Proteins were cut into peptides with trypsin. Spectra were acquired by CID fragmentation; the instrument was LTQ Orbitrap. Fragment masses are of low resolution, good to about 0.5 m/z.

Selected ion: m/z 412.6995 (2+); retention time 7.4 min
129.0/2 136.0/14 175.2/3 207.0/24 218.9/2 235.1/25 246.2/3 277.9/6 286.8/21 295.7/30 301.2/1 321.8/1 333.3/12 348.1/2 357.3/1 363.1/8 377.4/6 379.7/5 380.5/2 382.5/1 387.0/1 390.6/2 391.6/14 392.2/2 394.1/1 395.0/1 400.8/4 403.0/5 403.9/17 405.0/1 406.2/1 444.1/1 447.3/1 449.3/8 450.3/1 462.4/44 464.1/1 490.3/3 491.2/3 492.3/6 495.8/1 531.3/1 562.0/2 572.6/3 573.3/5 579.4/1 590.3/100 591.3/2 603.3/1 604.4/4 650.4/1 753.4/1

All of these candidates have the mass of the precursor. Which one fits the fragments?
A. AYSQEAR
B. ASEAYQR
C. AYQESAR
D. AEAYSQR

Select C (AYQESAR).

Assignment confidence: 0.99
Peaks accounted for:
m/z 175.2: y1
m/z 246.2: y2
m/z 333.3: y3
m/z 462.4: y4
m/z 590.3: y5
m/z 295.7: y5^2+
m/z 377.4: y6^2+
m/z 235.1: b2
m/z 363.1: b3
m/z 492.3: b4
m/z 573.3: y5-NH3
m/z 286.8: y5-H2O^2+
m/z 207.0: a2
m/z 403.9: precursor-H2O^2+
m/z 136.0: Y immonium
m/z 591.3: y5 isotope